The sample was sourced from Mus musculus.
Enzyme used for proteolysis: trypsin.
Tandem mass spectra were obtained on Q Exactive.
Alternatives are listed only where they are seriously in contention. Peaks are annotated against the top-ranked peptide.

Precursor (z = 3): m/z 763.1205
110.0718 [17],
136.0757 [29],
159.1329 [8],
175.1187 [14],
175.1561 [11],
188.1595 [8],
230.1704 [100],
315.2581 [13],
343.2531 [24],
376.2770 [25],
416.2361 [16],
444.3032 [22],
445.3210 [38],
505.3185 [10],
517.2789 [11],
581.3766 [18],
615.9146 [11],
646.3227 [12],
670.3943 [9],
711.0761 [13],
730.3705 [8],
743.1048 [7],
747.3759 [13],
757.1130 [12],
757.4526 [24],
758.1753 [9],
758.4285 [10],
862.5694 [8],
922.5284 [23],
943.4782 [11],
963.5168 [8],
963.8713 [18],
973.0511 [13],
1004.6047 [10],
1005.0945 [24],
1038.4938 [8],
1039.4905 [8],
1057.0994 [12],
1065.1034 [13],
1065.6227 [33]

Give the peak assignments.
y1 +R 175.1187, y3++ +K[+229.1629]K[+229.1629] 445.3210, y6++ +ILN[+0.9840] 615.9146, y11++ 922.5284, y12++ +T 973.0511, b1 +[+229.1629]-L 343.2531, b2 +T 444.3032, b4 +PE 670.3943, a1 315.2581, precursor-H2O+++ 757.1130, cleaved tag 230.1704, precursor-H2O+++ isotope 757.4526

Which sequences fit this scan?
[+229.1629]-LTPEEEEILN[+0.9840]K[+229.1629]K[+229.1629]R
Est. probability: 0.99
Alternatives: -

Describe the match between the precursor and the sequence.
Against the calculated m/z of 763.1207, the error is -0.3 ppm.